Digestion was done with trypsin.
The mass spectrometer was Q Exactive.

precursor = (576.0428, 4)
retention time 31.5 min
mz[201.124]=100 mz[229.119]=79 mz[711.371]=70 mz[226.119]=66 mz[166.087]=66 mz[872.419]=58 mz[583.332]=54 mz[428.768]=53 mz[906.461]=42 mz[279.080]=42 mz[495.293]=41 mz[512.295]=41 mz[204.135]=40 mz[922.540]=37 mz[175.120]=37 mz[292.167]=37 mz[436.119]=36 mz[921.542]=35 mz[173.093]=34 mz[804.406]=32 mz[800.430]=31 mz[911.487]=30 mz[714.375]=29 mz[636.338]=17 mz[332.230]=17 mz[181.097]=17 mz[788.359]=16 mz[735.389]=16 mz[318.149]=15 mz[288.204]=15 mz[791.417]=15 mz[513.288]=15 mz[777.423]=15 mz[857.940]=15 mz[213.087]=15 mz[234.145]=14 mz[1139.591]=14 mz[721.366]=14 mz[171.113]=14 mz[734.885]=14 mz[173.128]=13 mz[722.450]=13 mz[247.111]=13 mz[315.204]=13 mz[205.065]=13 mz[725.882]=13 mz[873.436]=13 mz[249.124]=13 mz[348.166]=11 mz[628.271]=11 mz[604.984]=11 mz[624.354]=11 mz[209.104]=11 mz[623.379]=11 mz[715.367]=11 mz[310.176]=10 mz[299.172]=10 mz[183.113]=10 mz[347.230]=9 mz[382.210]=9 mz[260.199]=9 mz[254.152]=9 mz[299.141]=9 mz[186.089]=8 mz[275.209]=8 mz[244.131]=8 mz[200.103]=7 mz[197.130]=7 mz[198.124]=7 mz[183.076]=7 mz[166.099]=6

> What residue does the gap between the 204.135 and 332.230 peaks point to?
Gap: 128.095 | Match: lysine (K) | Residue mass: 128.095

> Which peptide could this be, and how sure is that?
{"ATAVM(ox)PDGQFKDISLSEYKGK": 0.99}

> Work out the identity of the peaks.
y2+: 204.14
y3+: 332.23
y4+: 495.29
y6+: 711.37
y8+: 911.49
y10+: 1139.59
y14++: 800.43
y15++: 857.94
y16++: 906.46
b2+: 173.09
b3+: 244.13
y3-NH3+: 315.20
y14-H2O++: 791.42
b3-H2O+: 226.12
AVM(ox) internal: 318.15

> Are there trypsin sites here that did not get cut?
2: after K11 and K19.

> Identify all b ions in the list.
b2 and b3.

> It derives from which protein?
Peroxiredoxin-1 (Prdx1, P35700), residues 17 to 37.

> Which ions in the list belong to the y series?
y2, y3, y4, y6, y8, y10, y14, y15 and y16.